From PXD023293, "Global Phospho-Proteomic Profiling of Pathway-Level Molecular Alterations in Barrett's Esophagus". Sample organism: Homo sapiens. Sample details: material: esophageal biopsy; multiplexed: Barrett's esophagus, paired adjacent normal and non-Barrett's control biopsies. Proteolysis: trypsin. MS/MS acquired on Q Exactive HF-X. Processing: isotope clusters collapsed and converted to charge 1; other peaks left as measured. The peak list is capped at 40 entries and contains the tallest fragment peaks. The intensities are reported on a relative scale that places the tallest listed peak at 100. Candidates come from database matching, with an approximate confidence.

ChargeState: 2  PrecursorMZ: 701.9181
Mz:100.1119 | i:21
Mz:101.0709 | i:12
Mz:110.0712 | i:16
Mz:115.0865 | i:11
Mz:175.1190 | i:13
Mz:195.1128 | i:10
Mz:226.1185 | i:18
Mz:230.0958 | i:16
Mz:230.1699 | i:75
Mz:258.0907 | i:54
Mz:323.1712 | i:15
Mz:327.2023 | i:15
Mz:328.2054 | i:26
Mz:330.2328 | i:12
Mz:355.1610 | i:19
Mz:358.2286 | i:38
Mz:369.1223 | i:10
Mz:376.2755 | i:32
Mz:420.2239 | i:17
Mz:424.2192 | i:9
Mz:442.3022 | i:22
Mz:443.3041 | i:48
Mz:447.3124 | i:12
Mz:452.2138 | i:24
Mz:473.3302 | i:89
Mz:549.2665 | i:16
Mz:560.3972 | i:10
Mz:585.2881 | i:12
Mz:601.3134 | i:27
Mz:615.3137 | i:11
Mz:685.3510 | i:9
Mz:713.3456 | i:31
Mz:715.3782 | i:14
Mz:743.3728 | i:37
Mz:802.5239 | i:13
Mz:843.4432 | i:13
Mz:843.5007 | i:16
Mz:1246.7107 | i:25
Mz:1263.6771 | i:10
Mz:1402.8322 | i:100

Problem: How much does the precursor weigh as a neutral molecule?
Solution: The value is 1401.822 Da, the product of (m/z − 1.00728) and 2.

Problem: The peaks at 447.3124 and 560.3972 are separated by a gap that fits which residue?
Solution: Spacing 113.0848 -> leucine or isoleucine (L/I), residue mass 113.0841.

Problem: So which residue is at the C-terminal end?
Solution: Lysine, written K.

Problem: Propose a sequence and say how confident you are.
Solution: [TMT6plex]-QQDLEIAK[TMT6plex] (almost certain)

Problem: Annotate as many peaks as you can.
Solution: y1 376.2755, y2 447.3124, y3 560.3972, y5 802.5239, b1 358.2286, b3 601.3134, b5 843.4432, a1 330.2328, parent 1402.8322, Imm-Q 101.0709, tag ion 230.1699

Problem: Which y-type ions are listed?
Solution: y1, y2, y3 and y5.

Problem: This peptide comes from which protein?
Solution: GEM-interacting protein (GMIP, Q9P107), residues 282 to 289.

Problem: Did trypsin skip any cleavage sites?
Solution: Missed cleavages: none.

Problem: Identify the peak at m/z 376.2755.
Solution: What appears at m/z 376.2755 is y1, namely the last residue (K), charge 1+.